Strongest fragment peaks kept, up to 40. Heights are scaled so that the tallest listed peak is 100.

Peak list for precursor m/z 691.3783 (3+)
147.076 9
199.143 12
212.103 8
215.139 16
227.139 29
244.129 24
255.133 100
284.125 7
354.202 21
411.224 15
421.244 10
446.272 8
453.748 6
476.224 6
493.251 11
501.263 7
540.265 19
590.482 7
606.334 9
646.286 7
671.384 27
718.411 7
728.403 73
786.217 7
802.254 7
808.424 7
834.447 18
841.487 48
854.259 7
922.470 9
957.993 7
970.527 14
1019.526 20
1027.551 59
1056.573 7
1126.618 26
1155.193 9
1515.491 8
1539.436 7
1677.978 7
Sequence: SRNVTYLPSGQGTLLQLPQ (about even, 60%)
Observed mass: 2071.113 Da
Fragment ions: 147.076 y1, 244.129 y2, 834.447 b7, 501.263 b9-NH3++

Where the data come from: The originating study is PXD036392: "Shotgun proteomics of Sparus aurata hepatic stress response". The origin of the sample is Sparus aurata. The proteins had been digested by trypsin. Recorded on Q Exactive.